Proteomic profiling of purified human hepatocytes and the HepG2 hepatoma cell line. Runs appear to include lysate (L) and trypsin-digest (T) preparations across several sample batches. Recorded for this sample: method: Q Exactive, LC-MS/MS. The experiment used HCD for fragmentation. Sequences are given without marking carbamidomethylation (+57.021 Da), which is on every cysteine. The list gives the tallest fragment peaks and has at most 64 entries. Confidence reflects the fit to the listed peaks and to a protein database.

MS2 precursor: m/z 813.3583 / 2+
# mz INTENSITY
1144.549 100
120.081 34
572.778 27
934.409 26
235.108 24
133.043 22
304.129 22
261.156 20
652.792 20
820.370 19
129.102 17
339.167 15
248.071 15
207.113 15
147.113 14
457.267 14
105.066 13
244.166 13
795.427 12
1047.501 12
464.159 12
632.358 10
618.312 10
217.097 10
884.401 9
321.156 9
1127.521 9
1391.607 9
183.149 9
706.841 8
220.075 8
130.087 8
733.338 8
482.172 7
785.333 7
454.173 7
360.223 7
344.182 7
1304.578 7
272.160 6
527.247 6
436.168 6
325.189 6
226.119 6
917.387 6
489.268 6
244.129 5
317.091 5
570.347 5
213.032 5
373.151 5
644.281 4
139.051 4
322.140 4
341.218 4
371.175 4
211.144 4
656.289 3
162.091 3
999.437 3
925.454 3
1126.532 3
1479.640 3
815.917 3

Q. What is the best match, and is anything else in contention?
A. FSSCPLNSDEEVNK 0.99

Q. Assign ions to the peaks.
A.
147.113,y1 +K
261.156,y2 +N
360.223,y3 +V
489.268,y4 +E
618.312,y5 +E
733.338,y6 +D
820.370,y7 +S
934.409,y8 +N
1047.501,y9 +L
1144.549,y10 +P
572.778,y10^2
1304.578,y11 +C
652.792,y11^2
1391.607,y12 +S
235.108,b2 +FS
322.140,b3 +S
482.172,b4 +C
129.102,y1-H2O
130.087,y1-NH3
244.129,y2-NH3
917.387,y8-NH3
1126.532,y10-H2O
1127.521,y10-NH3
644.281,y11-NH3^2
217.097,b2-H2O
304.129,b3-H2O
464.159,b4-H2O
207.113,a2
454.173,a4
183.149,internal-PL-CO
211.144,internal-PL
220.075,internal-SC-CO
248.071,internal-SC
325.189,internal-PLN
371.175,internal-CPL
527.247,internal-PLNSD
656.289,internal-PLNSDE
120.081,Imm-F
133.043,Imm-C(cam)

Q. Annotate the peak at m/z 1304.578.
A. m/z 1304.578 is y11: the last 11 residues (CPLNSDEEVNK), charge 1+.